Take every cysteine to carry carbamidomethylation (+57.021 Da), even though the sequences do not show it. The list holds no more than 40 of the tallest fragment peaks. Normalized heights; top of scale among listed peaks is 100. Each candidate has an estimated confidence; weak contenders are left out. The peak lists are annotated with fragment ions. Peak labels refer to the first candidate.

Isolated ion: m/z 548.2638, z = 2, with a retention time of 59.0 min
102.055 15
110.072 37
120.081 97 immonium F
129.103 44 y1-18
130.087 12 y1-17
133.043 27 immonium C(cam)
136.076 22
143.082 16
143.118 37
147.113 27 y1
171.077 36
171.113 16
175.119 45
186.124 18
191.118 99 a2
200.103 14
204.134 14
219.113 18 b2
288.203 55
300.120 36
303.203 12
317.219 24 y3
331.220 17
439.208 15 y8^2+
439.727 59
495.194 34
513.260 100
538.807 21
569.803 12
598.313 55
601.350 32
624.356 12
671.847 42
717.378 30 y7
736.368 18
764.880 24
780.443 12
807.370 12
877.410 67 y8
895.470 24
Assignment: AFCDDAVGLK [90%]
Modifications: only the fixed ones | Error: +5.8 ppm | Matched intensity: 35% | Bond coverage: 4 of 9 | Source protein: Rap1 GTPase-activating protein 2 (Rap1gap2, Q5SVL6) | Stretches of unproven order: A1-F2, D4-V7, G8-L9

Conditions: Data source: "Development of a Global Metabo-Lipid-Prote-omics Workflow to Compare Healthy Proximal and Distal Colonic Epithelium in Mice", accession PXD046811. The sample analysed here came from Mus musculus. The sample: genotype: wild type; health: healthy. The proteins were cleaved with trypsin. These are HCD spectra acquired on Q Exactive HF-X.